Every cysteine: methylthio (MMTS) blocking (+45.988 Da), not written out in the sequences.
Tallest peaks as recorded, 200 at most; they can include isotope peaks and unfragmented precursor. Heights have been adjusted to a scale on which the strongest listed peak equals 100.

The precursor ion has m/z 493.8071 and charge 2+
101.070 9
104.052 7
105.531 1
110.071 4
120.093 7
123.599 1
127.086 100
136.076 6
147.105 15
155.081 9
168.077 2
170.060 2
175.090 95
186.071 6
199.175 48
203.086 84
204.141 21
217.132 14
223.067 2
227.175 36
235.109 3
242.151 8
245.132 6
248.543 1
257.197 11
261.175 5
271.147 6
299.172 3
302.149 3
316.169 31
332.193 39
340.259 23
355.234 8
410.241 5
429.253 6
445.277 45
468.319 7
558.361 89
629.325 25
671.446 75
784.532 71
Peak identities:
- 101.070: immonium Q
- 104.052: immonium M
- 175.090: a2
- 203.086: b2
- 227.175: int LI
- 242.151: int LQ
- 245.132: int ML
- 299.172: int LQG
- 316.169: b3
- 332.193: y3
- 340.259: int LIL
- 355.234: int LLQ
- 429.253: b4
- 445.277: y4
- 468.319: int ILLQ
- 558.361: y5
- 671.446: y6
- 784.532: y7
Top hit: AMLILLQGK
Probability: 99%
Molecular formula: C45H83N11O11S
Theoretical neutral mass: 985.5994 Da
Precursor mass error: +0.2 ppm
Intensity explained: 68%
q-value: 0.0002
From protein: Annexin (ANXA3, A0AAD8GL22)
Residues: 170-178
Precursor neutral mass: 985.600 Da

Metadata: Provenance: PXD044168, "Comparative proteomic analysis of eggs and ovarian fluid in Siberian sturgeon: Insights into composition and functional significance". The analysed material came from Acipenser baerii. Enzyme used for proteolysis: trypsin. Spectra were acquired on Orbitrap Exploris 480.